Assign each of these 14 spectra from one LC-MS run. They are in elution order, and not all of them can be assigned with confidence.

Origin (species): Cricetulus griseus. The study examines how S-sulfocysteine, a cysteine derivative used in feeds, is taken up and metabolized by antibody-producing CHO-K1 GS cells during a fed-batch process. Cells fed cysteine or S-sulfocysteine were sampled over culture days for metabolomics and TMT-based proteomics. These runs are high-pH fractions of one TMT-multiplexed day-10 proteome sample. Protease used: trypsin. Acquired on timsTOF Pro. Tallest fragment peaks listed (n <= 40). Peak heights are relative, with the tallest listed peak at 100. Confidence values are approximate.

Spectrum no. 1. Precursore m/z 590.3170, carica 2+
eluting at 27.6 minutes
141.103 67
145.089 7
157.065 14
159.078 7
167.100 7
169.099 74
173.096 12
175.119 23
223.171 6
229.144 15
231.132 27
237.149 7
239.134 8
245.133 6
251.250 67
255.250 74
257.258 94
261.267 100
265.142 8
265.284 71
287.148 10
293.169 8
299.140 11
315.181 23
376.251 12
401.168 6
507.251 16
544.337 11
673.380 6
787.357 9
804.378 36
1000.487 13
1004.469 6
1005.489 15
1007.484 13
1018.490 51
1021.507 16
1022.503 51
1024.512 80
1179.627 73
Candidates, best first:
#1 [TMTpro]-APAESSASR - 0.90
Interpreted peaks: 175.119 -> y1, 315.181 -> y3-H2O, 376.251 -> b1, 507.251 -> y5, 544.337 -> b3, 673.380 -> b4, 787.357 -> y8-NH3, 804.378 -> y8, 1179.627 -> precursor

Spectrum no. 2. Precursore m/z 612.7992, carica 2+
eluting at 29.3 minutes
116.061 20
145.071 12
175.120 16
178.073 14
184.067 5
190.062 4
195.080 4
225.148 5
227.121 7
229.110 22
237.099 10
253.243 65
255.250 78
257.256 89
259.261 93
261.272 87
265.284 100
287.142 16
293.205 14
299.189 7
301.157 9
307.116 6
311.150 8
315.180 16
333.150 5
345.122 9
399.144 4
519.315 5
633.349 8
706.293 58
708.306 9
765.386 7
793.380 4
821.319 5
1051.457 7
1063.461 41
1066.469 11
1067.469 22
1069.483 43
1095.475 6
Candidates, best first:
#1 [TMTpro]-VDGGC[Carbamidomethyl]QER - 0.90
Interpreted peaks: 175.120 -> y1, 519.315 -> b2, 633.349 -> b4, 706.293 -> y6, 765.386 -> a5, 793.380 -> b5, 821.319 -> y7

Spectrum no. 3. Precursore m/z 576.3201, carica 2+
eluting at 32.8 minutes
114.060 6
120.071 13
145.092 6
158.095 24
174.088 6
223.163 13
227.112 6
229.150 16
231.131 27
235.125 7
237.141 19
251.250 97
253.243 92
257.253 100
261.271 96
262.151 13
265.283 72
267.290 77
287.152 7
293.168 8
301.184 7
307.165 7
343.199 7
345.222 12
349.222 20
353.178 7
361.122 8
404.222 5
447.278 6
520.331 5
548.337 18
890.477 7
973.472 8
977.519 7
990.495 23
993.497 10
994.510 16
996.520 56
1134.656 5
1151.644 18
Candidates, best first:
#1 [TMTpro]-AATVQDSR - 0.90
Interpreted peaks: 158.095 -> y1-NH3, 262.151 -> y2, 353.178 -> y6²⁺, 548.337 -> b3, 890.477 -> b6, 977.519 -> b7

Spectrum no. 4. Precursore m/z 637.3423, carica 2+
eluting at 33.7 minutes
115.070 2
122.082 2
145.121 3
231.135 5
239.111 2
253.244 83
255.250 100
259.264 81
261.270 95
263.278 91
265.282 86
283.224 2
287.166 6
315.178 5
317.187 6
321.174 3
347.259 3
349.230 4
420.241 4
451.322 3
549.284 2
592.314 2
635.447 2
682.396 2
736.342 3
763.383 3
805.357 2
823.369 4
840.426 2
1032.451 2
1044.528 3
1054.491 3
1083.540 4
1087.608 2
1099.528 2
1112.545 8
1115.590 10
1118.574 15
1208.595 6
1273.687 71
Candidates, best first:
#1 [TMTpro]-DDGGSSK[TMTpro] - 0.90
Interpreted peaks: 420.241 -> b1, 451.322 -> y1, 682.396 -> y4, 736.342 -> b5, 805.357 -> b6-H2O, 823.369 -> b6, 1273.687 -> precursor

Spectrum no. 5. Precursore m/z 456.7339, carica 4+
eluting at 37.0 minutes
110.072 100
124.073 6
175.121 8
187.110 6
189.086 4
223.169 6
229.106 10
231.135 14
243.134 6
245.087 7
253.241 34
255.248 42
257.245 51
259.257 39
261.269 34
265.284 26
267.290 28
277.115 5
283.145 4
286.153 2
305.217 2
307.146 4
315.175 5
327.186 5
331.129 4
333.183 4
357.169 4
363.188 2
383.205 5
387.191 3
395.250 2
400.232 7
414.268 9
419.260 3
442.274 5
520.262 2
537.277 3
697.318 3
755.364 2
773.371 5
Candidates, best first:
#1 [TMTpro]-HSEDVGVVC[Carbamidomethyl]HPQR - 0.90
Interpreted peaks: 110.072 -> H immonium, 175.121 -> y1, 286.153 -> y2-NH3, 305.217 -> tag ion, 383.205 -> y3-NH3, 387.191 -> b4²⁺, 400.232 -> y3, 442.274 -> b1, 520.262 -> y4-NH3, 697.318 -> y5, 755.364 -> b4-H2O, 773.371 -> b4

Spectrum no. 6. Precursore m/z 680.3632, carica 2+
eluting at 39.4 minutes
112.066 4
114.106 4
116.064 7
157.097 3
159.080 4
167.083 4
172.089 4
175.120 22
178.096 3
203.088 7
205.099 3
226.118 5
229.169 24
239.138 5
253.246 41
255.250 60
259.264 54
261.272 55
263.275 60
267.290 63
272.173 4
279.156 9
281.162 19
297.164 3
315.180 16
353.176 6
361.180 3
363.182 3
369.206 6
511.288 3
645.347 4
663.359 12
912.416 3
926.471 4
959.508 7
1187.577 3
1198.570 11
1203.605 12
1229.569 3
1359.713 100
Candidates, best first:
#1 [TMTpro]-EASAPQAEPR - 0.90
Interpreted peaks: 175.120 -> y1, 272.173 -> y2, 645.347 -> b4-H2O, 663.359 -> b4, 926.471 -> y9, 959.508 -> b7, 1359.713 -> precursor

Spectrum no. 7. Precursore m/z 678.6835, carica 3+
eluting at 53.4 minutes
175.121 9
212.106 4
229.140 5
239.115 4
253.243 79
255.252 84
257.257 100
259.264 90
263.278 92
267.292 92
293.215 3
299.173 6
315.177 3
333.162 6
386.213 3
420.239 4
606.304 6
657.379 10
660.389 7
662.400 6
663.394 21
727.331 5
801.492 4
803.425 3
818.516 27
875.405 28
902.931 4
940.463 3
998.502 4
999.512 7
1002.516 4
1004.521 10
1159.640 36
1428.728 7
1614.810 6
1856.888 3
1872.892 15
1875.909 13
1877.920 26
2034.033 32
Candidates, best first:
#1 [TMTpro]-DGEGPDPEDPNRK[TMTpro] - 0.90
Interpreted peaks: 420.239 -> b1, 606.304 -> b3, 801.492 -> y4-NH3, 818.516 -> y4, 875.405 -> b6, 1159.640 -> y7, 1428.728 -> y10, 1614.810 -> y12, 2034.033 -> precursor

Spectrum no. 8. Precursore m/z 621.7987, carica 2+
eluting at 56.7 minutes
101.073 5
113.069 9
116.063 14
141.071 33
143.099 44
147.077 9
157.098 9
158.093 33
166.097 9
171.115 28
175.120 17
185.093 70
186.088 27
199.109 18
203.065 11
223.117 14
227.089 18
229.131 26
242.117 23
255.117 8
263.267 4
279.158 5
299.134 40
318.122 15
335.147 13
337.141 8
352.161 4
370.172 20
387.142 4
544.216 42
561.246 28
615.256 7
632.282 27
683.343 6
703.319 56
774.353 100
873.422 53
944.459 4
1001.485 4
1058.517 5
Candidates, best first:
#1 [Acetyl]-AAGGAVAAAPEC[Carbamidomethyl]R - 0.99
Interpreted peaks: 157.098 -> a2, 158.093 -> y1-NH3, 175.120 -> y1, 185.093 -> b2, 186.088 -> internal-AGG, 242.117 -> b3, 299.134 -> b4, 318.122 -> y2-NH3, 335.147 -> y2, 352.161 -> y6²⁺, 370.172 -> b5, 544.216 -> y4-NH3, 561.246 -> y4, 615.256 -> y5-NH3, 632.282 -> y5, 703.319 -> y6, 774.353 -> y7, 873.422 -> y8, 944.459 -> y9, 1001.485 -> y10, 1058.517 -> y11

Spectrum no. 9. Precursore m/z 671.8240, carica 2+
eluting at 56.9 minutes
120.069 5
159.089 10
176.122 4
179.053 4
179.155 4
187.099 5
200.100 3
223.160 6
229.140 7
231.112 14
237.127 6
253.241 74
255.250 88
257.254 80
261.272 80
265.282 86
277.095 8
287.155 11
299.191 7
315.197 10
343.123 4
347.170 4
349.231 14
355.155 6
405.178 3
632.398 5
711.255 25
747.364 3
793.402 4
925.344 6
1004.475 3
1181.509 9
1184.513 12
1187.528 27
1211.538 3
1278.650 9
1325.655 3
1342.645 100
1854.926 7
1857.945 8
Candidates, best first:
#1 [TMTpro]-LVDC[Carbamidomethyl]C[Carbamidomethyl]SER - 0.90
Interpreted peaks: 632.398 -> b3, 711.255 -> y5, 925.344 -> y7, 1342.645 -> precursor

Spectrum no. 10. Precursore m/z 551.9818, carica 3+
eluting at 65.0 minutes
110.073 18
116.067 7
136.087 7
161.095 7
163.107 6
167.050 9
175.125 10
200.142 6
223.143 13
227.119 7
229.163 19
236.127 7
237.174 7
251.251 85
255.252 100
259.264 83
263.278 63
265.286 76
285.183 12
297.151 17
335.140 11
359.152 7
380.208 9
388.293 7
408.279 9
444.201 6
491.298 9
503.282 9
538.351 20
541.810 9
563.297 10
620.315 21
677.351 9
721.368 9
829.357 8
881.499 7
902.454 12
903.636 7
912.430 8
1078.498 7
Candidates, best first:
#1 [TMTpro]-EEGTPQVASK[TMTpro] - 0.90
Interpreted peaks: 538.351 -> y2, 563.297 -> b2, 620.315 -> b3, 721.368 -> b4

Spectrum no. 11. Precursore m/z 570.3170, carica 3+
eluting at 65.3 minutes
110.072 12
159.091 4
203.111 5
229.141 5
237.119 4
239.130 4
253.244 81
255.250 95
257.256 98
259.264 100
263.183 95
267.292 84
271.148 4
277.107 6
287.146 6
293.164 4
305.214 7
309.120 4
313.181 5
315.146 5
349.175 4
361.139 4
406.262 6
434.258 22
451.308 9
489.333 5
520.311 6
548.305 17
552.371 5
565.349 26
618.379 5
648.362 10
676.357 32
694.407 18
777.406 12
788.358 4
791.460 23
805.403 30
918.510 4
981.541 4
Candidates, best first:
#1 [TMTpro]-ENQEIPENK[TMTpro] - 0.99
Interpreted peaks: 305.214 -> tag ion, 406.262 -> a1, 434.258 -> b1, 520.311 -> a2, 548.305 -> b2, 648.362 -> a3, 676.357 -> b3, 694.407 -> y3, 777.406 -> a4, 791.460 -> y4, 805.403 -> b4

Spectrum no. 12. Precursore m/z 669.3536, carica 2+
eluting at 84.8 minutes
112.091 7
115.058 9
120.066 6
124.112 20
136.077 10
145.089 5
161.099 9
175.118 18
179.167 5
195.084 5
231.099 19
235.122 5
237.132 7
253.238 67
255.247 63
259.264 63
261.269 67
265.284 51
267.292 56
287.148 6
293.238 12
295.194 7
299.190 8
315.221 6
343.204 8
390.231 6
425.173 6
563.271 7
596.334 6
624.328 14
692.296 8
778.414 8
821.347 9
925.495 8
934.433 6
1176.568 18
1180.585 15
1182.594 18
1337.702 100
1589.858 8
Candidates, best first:
#1 [TMTpro]-VLEEVC[Carbamidomethyl]ER - 0.90
Interpreted peaks: 175.118 -> y1, 563.271 -> y4, 692.296 -> y5, 821.347 -> y6, 934.433 -> y7, 1337.702 -> precursor

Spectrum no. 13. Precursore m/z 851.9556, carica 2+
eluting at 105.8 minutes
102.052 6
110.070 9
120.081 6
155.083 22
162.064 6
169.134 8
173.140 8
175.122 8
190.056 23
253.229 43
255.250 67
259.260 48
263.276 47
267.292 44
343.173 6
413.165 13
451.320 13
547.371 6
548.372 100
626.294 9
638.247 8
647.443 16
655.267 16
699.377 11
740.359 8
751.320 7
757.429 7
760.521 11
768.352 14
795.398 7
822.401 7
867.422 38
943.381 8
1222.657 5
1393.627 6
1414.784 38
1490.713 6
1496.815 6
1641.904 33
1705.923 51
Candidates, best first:
#1 [Acetyl]-M[Oxidation]VPGEENQLVPK[TMTpro] - 0.99
Interpreted peaks: 190.056 -> b1, 413.165 -> internal-PGEE, 451.320 -> y1, 548.372 -> y2, 647.443 -> y3, 655.267 -> internal-PGEENQ, 699.377 -> y10-NH3²⁺, 751.320 -> b7-CH4SO, 757.429 -> y11²⁺, 760.521 -> y4, 943.381 -> b8, 1414.784 -> y10, 1496.815 -> y11-NH3

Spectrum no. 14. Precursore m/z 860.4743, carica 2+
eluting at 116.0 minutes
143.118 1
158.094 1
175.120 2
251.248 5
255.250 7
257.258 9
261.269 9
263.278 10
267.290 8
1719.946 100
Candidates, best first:
#1 [TMTpro]-IEEGGLETEGLLR - 0.60
#2 other - 0.40
Interpreted peaks: 158.094 -> y1-NH3, 175.120 -> y1, 1719.946 -> precursor